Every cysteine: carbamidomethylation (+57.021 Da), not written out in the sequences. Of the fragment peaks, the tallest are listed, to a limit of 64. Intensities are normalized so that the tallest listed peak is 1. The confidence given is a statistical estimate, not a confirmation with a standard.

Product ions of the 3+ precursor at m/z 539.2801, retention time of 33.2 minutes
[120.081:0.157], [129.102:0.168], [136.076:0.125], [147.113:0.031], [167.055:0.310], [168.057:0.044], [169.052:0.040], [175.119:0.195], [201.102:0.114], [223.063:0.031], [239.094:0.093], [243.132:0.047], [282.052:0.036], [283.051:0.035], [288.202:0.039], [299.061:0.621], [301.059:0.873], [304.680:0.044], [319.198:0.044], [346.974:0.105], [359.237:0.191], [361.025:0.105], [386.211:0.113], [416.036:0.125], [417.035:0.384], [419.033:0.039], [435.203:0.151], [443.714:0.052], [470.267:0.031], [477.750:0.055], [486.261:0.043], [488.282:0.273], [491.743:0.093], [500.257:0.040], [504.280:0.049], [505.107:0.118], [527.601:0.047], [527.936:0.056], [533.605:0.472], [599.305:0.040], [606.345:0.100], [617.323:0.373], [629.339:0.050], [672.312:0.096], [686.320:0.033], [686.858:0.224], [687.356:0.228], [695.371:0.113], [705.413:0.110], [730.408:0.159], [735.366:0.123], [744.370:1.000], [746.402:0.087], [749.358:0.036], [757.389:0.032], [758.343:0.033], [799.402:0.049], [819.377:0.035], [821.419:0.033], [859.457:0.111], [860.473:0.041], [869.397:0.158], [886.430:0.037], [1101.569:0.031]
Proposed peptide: KDDRIEELEEALR
Posterior probability: 99%
Mods: none
Monoisotopic mass: 1614.8213 Da
Protein: ELKS/Rab6-interacting/CAST family member 1 (ERC1, Q8IUD2)
Order taken from the database: I5-E6
Peak identities:
m/z 175.119: y1
m/z 243.132: int(IE)
m/z 288.202: y2
m/z 359.237: y3
m/z 435.203: b7-NH3++
m/z 443.714: b7++
m/z 470.267: y4-H2O
m/z 488.282: y4
m/z 491.743: b8-NH3++
m/z 500.257: b8++
m/z 533.605: parent-NH3+++
m/z 599.305: y5-H2O
m/z 617.323: y5
m/z 629.339: y10++
m/z 686.858: y11++
m/z 687.356: y11++ M+1
m/z 730.408: y6
m/z 735.366: y12-H2O++
m/z 744.370: y12++
m/z 757.389: b6
m/z 859.457: y7
m/z 869.397: b7-NH3
m/z 886.430: b7
m/z 1101.569: y9

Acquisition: This one is from Homo sapiens. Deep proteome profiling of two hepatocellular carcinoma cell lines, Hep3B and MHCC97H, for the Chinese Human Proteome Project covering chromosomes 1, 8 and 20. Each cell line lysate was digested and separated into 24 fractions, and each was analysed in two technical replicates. Fragmentation used: HCD.